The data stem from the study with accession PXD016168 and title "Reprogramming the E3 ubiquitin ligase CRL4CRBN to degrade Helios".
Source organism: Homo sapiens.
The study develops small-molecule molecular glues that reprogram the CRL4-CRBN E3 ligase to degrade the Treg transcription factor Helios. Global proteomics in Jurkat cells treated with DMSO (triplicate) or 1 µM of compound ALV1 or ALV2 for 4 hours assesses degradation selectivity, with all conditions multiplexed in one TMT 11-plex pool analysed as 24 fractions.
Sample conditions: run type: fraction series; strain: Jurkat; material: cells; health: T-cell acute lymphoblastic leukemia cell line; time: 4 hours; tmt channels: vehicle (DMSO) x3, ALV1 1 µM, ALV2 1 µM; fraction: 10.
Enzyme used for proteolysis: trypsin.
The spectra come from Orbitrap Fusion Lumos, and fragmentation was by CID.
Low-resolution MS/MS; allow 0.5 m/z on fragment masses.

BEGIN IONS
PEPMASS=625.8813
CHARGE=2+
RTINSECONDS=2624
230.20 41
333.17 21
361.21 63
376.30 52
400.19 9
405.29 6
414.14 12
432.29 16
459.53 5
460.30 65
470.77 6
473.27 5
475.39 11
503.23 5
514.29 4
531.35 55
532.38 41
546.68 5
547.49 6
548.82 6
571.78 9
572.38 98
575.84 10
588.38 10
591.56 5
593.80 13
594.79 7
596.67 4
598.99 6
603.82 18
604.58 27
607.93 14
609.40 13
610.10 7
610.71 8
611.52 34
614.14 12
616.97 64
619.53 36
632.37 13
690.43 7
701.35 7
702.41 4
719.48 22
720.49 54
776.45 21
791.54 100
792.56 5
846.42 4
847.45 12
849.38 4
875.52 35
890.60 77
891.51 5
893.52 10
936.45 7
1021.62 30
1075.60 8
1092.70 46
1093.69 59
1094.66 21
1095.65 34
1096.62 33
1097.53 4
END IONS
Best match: [TMT6plex]-MVATSGVK[TMT6plex]
How sure: 99%
Not ruled out: n/a
PTMs: a TMT 6/10/11-plex tag on the N-terminus and a TMT 6/10/11-plex tag on K8; Calculated monoisotopic mass: 1249.7470 Da; Share of listed intensity explained: 50%; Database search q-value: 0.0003; Taxon: Homo sapiens; Order taken from the database: none
Labelled peaks: 791.54 (y6+), 890.60 (y7+), 460.30 (b2+), 616.97 (prec-H2O++), 361.21 (b1+), 531.35 (b3+), 720.49 (y5+), 376.30 (y1+), 619.53 (y4+), 875.52 (b7+), 719.48 (b5+), 333.17 (a1+), 776.45 (b6+), 432.29 (a2+), 632.37 (b4+), 475.39 (y2+), 701.35 (b5-H2O+), 792.56 (y6+ iso1), 503.23 (a3+), 891.51 (y7+ iso1)